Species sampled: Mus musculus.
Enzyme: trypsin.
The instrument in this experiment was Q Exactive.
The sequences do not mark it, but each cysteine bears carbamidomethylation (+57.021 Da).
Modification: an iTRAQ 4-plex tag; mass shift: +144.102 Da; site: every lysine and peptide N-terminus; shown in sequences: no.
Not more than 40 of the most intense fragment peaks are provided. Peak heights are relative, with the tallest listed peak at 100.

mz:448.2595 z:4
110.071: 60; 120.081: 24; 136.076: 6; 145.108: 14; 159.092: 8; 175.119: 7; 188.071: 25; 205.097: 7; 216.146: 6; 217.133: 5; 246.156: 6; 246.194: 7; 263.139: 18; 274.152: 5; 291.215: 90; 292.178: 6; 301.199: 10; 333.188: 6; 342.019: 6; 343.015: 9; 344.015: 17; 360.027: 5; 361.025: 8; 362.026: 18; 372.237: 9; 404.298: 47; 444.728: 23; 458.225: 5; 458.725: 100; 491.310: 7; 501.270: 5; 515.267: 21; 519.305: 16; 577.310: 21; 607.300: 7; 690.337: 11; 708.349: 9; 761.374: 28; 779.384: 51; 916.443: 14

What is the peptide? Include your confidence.
EWFTAHIIPFLK
Chance of being right: 99%

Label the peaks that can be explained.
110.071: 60 H immonium; 120.081: 24 F immonium; 136.076: 6 n/a; 145.108: 14 tag ion; 159.092: 8 W immonium; 175.119: 7 n/a; 188.071: 25 n/a; 205.097: 7 n/a; 216.146: 6 n/a; 217.133: 5 n/a; 246.156: 6 a1; 246.194: 7 n/a; 263.139: 18 n/a; 274.152: 5 b1; 291.215: 90 y1; 292.178: 6 n/a; 301.199: 10 n/a; 333.188: 6 n/a; 342.019: 6 n/a; 343.015: 9 n/a; 344.015: 17 n/a; 360.027: 5 n/a; 361.025: 8 n/a; 362.026: 18 n/a; 372.237: 9 n/a; 404.298: 47 y2; 444.728: 23 n/a; 458.225: 5 n/a; 458.725: 100 b6²⁺; 491.310: 7 n/a; 501.270: 5 n/a; 515.267: 21 b7²⁺; 519.305: 16 n/a; 577.310: 21 n/a; 607.300: 7 b3; 690.337: 11 b4-H2O; 708.349: 9 b4; 761.374: 28 b5-H2O; 779.384: 51 b5; 916.443: 14 b6

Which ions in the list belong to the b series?
b1, b3, b4, b5, b6 and b7.

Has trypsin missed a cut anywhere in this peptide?
The peptide contains none.

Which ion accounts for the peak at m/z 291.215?
m/z 291.215 is identified as y1, representing the last residue (K), charge 1+.

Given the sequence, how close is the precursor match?
A theoretical m/z of 448.2615 puts the error at -4.5 ppm.